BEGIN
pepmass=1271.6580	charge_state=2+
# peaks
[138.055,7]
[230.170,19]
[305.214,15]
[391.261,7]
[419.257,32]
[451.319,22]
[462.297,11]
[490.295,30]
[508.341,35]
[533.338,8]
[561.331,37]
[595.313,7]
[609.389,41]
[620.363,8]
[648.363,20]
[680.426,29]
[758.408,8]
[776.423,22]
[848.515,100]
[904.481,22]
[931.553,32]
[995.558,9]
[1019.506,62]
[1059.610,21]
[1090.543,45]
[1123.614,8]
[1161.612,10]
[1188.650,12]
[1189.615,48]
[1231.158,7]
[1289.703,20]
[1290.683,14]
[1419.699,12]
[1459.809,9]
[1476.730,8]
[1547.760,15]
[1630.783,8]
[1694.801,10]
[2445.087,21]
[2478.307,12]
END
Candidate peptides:
* (tmtpro)-NAASQQDAVTEGAM(ox)PAATGK(tmtpro) [99%]
Mods: a TMTpro tag on the N-terminus, oxidation on M14 and a TMTpro tag on K20; Chemical formula: C93[13C]14H178N26[15N]4O38S; Bonds covered: 17 of 19; Measured neutral mass: 2541.301 Da; Residues the ladder does not order: T10-E11, P15-A16
Ion assignments: 305.214 (tag ion), 391.261 (a1), 419.257 (b1), 451.319 (y1), 462.297 (a2), 490.295 (b2), 508.341 (y2), 533.338 (a3), 561.331 (b3), 609.389 (y3), 648.363 (b4), 680.426 (y4), 758.408 (b5-H2O), 776.423 (b5), 848.515 (y6), 904.481 (b6), 931.553 (y7-CH4SO), 995.558 (y7), 1019.506 (b7), 1059.610 (y9-CH4SO), 1090.543 (b8), 1123.614 (y9), 1161.612 (a9), 1188.650 (y10-CH4SO), 1189.615 (b9), 1289.703 (y11-CH4SO), 1419.699 (b11), 1459.809 (y13-CH4SO), 1476.730 (b12), 1547.760 (b13), 1694.801 (b14)

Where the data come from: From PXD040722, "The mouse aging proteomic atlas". Sample: Mus musculus. Recorded for this sample: strain: C57BL/6J; genotype: wild type; mixed in run: ages 6, 15, 24 and 30 months. Proteolysis was carried out with trypsin. Mass spectrometer: Orbitrap Fusion Lumos.